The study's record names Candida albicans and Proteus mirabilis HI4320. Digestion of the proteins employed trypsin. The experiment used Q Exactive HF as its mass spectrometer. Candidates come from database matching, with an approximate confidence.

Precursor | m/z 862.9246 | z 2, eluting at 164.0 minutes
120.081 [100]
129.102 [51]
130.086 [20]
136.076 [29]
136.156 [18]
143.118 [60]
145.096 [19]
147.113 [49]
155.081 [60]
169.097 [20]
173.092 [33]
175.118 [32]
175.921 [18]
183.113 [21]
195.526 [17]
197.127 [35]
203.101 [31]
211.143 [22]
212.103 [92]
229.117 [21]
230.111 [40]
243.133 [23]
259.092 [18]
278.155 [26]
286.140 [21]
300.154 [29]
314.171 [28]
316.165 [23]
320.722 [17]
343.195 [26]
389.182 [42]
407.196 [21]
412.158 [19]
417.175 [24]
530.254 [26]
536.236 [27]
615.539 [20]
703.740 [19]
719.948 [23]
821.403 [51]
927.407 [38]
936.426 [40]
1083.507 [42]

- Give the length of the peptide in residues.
  16 residues.

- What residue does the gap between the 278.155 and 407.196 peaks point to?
  The gap is 129.041, which matches glutamate (E), residue mass 129.043.

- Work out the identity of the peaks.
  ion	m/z
y1	147.113
y2	278.155
y3	407.196
y4	536.236
y7	821.403
y8	936.426
y9	1083.507
b2	173.092
b3	230.111
b4	343.195
y1-H2O	129.102
y1-NH3	130.086
y3-H2O	389.182
b2-H2O	155.081
b3-H2O	212.103
a2	145.096
internal-ID	229.117
internal-IE	243.133
internal-EE	259.092
internal-GID	286.140
internal-IDA	300.154
F immonium	120.081

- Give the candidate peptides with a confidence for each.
    ATGIDALFDATIEEMK - 99%

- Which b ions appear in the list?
  b2, b3 and b4.

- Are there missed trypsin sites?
  Zero.

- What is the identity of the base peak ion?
  Assignment for m/z 120.081: F immonium, i.e. the immonium ion of phenylalanine.